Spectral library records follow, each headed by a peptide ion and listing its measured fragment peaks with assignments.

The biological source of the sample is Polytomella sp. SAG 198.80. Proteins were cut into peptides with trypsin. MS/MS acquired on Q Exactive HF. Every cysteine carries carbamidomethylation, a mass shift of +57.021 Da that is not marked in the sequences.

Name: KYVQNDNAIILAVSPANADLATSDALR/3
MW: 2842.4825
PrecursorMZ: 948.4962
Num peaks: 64
129.102 1
175.118 1 y1+
199.143 1
216.097 1
287.134 3
298.173 1
359.238 2 y3+
386.204 1
387.199 1
467.220 3 b8++
469.194 1
485.267 2
498.252 1
504.279 2
523.761 3 b9++
546.285 1
561.294 1 y5+
580.306 7 b10++
583.318 2
615.214 2
618.308 5
620.312 1
648.333 2
657.830 3 y13++
662.348 3 y6+
694.335 6
720.361 4
722.352 3
733.382 6 y7+
791.385 12
792.355 6
810.476 3
827.382 5
829.363 2
846.456 12 y8+
905.427 6
916.414 5 b8-NH3+
919.432 11
923.556 5
931.442 4
933.429 24 b8+
961.482 11 y9+
1013.476 4
1032.513 15 y10+
1034.531 4
1046.524 52 b9+
1073.498 10
1081.542 4
1113.501 6
1146.550 29 y11+
1149.543 16
1159.592 44 b10+
1173.572 7
1217.602 6 y12+
1272.652 7
1296.626 45 y13-H2O+
1301.598 6
1314.656 100 y13+
1344.660 6
1388.649 23
1401.684 54 y14+
1409.681 23
1481.738 11
1500.738 17 y15+
Confidence: confident

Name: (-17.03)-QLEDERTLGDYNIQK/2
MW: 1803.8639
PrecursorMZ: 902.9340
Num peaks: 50
129.101 1 y1-H2O+
136.075 2 imm. Y
147.112 1 y1+
159.090 1
175.118 2
230.128 1
257.158 2 y2-H2O+
258.145 3 y2-NH3+
275.170 2 y2+
329.164 2
375.234 2
388.254 1 y3+
465.160 1
487.214 2
500.265 1
530.199 4
557.248 1
557.636 1
563.272 1
625.375 2
638.295 2
643.284 4 b11-H2O++
665.354 3 y5+
668.837 3 y11++
672.328 3
726.359 2 y12++
763.342 2 y6-NH3+
811.432 5
826.442 12
837.388 3 y7+
858.455 4
883.483 11
893.959 8
940.494 10
949.423 10
968.452 6 b8+
985.456 4
1034.520 4 y9-NH3+
1038.524 31
1058.576 4
1062.506 3
1125.555 10
1140.507 82 b10+
1222.652 9
1303.567 24 b11+
1326.630 13
1417.611 100 b12+
1502.705 46 a13+
1524.713 52
1530.703 29 b13+
Confidence: confident

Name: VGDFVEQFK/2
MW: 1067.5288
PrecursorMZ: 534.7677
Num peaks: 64
110.071 4
120.080 11 imm. F
129.102 16 a2+
130.086 4 y1-NH3+
136.075 10
147.112 8 y1+
157.096 7 b2+
159.090 5
175.118 11
183.148 4
199.179 7
201.121 5
217.081 3
219.112 4
229.118 4
235.105 5
263.100 4
268.164 8
272.123 9 b3+
274.186 4
276.166 4 y2-H2O+
294.178 12 y2+
299.060 4
317.217 7
320.122 8 internal GDF
321.158 6
339.200 5
353.252 6
354.202 6
357.175 5 internal VEQ
381.248 4
387.270 10
391.197 6
393.247 4
405.211 10 y3-NH3+
415.039 3
422.237 10 y3+
430.298 5
434.239 6
447.132 4
491.213 5 internal DFVE
502.300 6
516.240 4
527.352 42
538.233 5
548.223 5
551.278 27 y4+
573.326 6
598.384 27
602.343 17
617.294 8
650.351 45 y5+
680.344 8
703.283 14
708.466 11
711.460 8
720.334 10
773.451 9
797.438 49
844.472 14
897.578 12
912.437 16 y7+
951.433 23
969.465 100 y8+
Confidence: confident

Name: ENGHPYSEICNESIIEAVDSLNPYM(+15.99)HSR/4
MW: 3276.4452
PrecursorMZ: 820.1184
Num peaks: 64
313.114 6
314.171 7 internal IEA
399.209 7 y3+
404.139 8
420.162 6 b4-H2O+
438.173 10 b4+
528.262 6
532.753 7
538.275 7
546.248 7 y4+
549.286 5
645.277 7
681.292 5
698.282 8 b6+
703.332 17 y12++
721.328 6
735.348 10
742.361 54 y6-CH4SO+
750.314 10 internal PYSEIC
765.455 16
767.337 21
788.385 6
792.398 11 y14-CH4SO++
800.969 7
806.360 100 y6+
811.401 15
824.390 23 y14++
833.434 8
856.403 49 y7-CH4SO+
868.383 8
882.417 32
896.344 49 b8-H2O+
903.438 9
914.360 81 b8+
920.401 71 y7+
946.521 15
950.493 30
958.456 7
969.486 13 y8-CH4SO+
972.461 6
984.448 10
995.496 10
1009.433 36 b9-H2O+
1027.445 91 b9+
1033.489 19 y8+
1039.499 8
1052.505 10
1056.513 37
1064.498 98
1096.471 12
1120.509 23 y9+
1137.575 15
1171.547 67 y10-CH4SO+
1183.611 41
1187.475 27 b10+
1235.549 84 y10+
1270.613 31 y11-CH4SO+
1301.523 13 b11+
1334.605 35 y11+
1341.650 30 y12-CH4SO+
1371.700 46
1405.650 16 y12+
1426.698 17
1470.692 18 y13-CH4SO+
Confidence: confident

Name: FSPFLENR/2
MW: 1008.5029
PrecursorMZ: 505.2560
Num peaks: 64
110.071 4
120.080 13 imm. F
129.102 8
136.075 6
141.101 2
147.112 3
159.091 2
162.090 2
171.112 2
175.118 7 y1+
195.086 3
200.137 2
207.111 8 a2+
210.024 2
215.137 2
217.133 12 internal PF-CO
233.164 3
235.107 3 b2+
245.127 8 internal PF
263.147 2
272.133 2 y2-NH3+
279.130 3
289.160 10 y2+
290.158 4
294.180 2
308.170 9
320.169 2
341.217 2
346.180 2
358.208 2 internal PFL
376.231 4
388.211 23
393.258 3
418.200 13 y3+
418.991 2
421.256 7
427.746 4
437.250 2
459.264 3
470.254 3
477.240 3
489.312 3
496.245 2 p-H2O++
514.262 2 y4-NH3+
531.285 65 y4+
540.255 3
541.140 7
545.311 2
548.273 4
557.379 2
580.345 2
585.297 4
602.288 2
606.328 7
656.443 2
660.372 4
663.302 3
678.352 100 y5+
753.388 7
757.418 13
775.404 94 y6+
785.258 7
840.527 61
862.431 10 y7+
Confidence: confident